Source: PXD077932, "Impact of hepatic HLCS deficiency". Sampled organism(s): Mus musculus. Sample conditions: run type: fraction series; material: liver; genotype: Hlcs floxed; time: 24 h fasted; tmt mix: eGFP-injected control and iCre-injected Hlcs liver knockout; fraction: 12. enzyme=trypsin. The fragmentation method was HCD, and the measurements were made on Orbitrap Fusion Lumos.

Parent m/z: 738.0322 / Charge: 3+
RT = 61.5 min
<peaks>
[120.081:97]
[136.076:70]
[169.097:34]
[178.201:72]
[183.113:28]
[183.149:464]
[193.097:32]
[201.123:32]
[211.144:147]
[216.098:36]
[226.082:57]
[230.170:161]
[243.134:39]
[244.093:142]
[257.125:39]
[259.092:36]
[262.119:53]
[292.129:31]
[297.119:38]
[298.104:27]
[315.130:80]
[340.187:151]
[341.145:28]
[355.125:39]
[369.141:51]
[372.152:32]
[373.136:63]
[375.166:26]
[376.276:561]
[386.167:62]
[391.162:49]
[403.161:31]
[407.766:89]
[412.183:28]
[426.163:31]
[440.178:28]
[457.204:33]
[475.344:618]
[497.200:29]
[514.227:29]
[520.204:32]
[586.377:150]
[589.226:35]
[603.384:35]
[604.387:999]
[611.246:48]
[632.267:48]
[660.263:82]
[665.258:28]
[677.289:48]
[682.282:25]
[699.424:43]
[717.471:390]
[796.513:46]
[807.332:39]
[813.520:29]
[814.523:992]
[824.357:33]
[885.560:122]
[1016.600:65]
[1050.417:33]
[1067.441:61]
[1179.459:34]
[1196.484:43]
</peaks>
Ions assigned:
- 120.081: imm. F
- 136.076: imm. Y
- 169.097: AP internal
- 183.149: PI-CO internal
- 211.144: PI internal
- 216.098: NE-CO internal
- 226.082: NE-H2O internal
- 230.170: intact tag
- 243.134: IE internal
- 244.093: NE internal
- 257.125: b3+
- 259.092: EE internal
- 262.119: FN internal
- 292.129: AGY internal
- 297.119: ANE-H2O internal
- 315.130: ANE internal
- 340.187: PIE internal
- 355.125: NEE-H2O internal
- 369.141: b4-NH3+
- 372.152: NEAG internal
- 373.136: NEE internal
- 376.276: y1+
- 386.167: b4+
- 391.162: FNE internal
- 407.766: y5++
- 440.178: b5-NH3+
- 457.204: b5+
- 475.344: y2+
- 497.200: b6-NH3+
- 514.227: b6+
- 520.204: FNEE internal
- 586.377: y3-H2O+
- 604.387: y3+
- 660.263: b7-NH3+
- 677.289: b7+
- 717.471: y4+
- 796.513: y5-H2O+
- 807.332: b8-NH3+
- 814.523: y5+
- 824.357: b8+
- 885.560: y6+
- 1016.600: y7+
- 1050.417: b10-NH3+
- 1067.441: b10+
- 1179.459: b11-NH3+
- 1196.484: b11+
Leading candidate: AANEAGYFNEEMAPIEVK(+229.16) (near certain)
Modified residues: a TMT 6/10/11-plex tag on K18 | Molecular formula: C95[13C]4H151N22[15N]O32S | Calculated monoisotopic mass: 2211.0721 Da | Error: +1.2 ppm | Bonds covered: 14 of 17 | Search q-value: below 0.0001 | Species: Mus musculus | Observed mass: 2211.075 Da | Residues the ladder does not order: A1-N3, N9-E10